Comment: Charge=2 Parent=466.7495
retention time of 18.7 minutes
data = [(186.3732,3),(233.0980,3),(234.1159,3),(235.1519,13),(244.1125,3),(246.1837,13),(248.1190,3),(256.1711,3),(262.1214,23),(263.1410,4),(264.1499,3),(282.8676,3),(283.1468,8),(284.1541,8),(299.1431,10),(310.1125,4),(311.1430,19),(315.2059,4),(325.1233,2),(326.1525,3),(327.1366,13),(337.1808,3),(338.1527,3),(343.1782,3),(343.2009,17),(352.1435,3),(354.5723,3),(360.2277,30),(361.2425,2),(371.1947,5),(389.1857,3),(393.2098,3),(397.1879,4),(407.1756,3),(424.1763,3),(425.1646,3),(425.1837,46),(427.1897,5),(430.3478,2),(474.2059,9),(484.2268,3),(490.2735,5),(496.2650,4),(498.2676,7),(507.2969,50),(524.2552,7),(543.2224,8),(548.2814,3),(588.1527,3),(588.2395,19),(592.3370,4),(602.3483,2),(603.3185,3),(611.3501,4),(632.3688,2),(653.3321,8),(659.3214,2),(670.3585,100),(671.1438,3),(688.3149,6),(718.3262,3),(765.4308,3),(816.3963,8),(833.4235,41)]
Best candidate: VYYFNVK
Assignment confidence: very strong
Formula: C47H65N9O11
Calculated monoisotopic mass: 931.4804 Da
Matched intensity: 69%
Bond coverage: 5 of 6
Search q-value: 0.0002
Observed mass: 931.484 Da
Annotated peaks:
  246.1837 y2
  360.2277 y3
  507.2969 y4
  670.3585 y5
  833.4235 y6
  263.1410 b2
  343.2009 y3-NH3
  490.2735 y4-NH3
  653.3321 y5-NH3
  816.3963 y6-NH3
  262.1214 internal FN
  283.1468 internal YF-CO
  299.1431 internal YY-CO
  311.1430 internal YF
  327.1366 internal YY
  425.1837 internal YFN
  474.2059 internal YYF
  524.2552 internal YFNV

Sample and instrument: Protease used: trypsin. The experiment used timsTOF Pro as its mass spectrometer.